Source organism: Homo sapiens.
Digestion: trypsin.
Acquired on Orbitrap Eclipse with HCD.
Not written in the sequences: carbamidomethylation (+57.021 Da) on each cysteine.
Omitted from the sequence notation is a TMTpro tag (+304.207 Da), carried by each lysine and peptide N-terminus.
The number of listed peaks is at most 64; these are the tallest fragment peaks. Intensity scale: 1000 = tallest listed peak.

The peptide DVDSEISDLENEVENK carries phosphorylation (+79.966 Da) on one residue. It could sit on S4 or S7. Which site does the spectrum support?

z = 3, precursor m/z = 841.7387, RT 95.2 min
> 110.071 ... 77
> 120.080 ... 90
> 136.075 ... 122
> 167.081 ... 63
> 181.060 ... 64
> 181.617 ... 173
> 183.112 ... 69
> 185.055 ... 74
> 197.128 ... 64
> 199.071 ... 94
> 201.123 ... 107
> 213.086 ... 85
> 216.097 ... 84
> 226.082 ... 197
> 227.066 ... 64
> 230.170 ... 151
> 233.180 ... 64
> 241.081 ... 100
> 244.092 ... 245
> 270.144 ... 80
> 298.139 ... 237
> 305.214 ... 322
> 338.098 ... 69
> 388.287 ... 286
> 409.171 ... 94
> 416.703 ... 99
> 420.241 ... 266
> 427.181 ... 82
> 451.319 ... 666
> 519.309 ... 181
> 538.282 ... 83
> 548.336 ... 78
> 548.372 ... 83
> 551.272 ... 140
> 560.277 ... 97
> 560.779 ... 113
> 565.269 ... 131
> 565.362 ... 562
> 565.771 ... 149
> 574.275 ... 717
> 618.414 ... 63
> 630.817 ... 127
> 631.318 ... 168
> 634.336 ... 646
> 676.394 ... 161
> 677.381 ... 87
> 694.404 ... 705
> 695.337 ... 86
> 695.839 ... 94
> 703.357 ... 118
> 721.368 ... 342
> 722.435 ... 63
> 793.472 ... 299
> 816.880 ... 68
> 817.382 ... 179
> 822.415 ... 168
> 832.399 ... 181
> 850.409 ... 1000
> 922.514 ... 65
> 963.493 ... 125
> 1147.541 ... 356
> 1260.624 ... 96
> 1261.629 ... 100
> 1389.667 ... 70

Take b4 at 721.368, b5 at 850.409 and b6 at 963.493: this evidence fits S7 and not S4. With the modification at S7, the peptide reads DVDSEIS[Phospho]DLENEVENK.

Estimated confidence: 0.99
What each peak is:
850.409 b5
694.404 y3
451.319 y1
634.336 b3
565.362 y2
1147.541 b8-H3PO4
721.368 b4
305.214 cleaved tag
793.472 y4
420.241 b1
244.092 internal EN
226.082 internal EN-H2O
832.399 b5-H2O
519.309 b2
822.415 a5
676.394 y3-H2O
963.493 b6
703.357 b4-H2O
1261.629 b9-H3PO4 isotope
1260.624 b9-H3PO4
677.381 y3-NH3
216.097 internal EN-CO
548.336 y2-NH3
1389.667 b10-H3PO4
922.514 y5